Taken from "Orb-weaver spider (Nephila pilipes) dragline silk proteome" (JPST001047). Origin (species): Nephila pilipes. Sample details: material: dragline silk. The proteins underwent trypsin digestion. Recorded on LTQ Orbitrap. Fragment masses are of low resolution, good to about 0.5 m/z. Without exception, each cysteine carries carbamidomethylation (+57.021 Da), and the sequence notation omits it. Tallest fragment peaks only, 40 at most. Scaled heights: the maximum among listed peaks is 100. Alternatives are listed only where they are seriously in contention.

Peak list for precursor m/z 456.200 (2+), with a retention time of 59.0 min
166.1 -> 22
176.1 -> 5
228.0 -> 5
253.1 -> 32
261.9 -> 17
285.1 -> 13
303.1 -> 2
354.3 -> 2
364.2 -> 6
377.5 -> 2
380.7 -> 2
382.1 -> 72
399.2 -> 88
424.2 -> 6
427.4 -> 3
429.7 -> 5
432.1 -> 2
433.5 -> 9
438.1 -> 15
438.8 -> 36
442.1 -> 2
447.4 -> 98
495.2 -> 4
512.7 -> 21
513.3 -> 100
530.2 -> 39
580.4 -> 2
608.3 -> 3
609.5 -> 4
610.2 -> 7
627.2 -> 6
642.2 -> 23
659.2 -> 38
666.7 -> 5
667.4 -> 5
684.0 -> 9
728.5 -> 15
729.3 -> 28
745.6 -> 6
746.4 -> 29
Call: GGLGNMESF, probability 99%
PTMs: none | Chemical formula: C38H58N10O14S | Theoretical neutral mass: 910.3855 Da | Matched intensity: 79% | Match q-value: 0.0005 | Protein's organism: Nephila pilipes | Neutral mass: 910.385 Da | Specificity: one end was not made by the enzyme
What each peak is: 166.1 y1, 228.0 b3, 253.1 y2, 285.1 b4, 364.2 y3-H2O, 382.1 y3, 399.2 b5, 447.4 prec-H2O^2+, 495.2 y4-H2O, 513.3 y4, 530.2 b6, 610.2 y5-NH3, 627.2 y5, 642.2 b7-NH3, 659.2 b7, 684.0 y6, 729.3 b8-NH3, 746.4 b8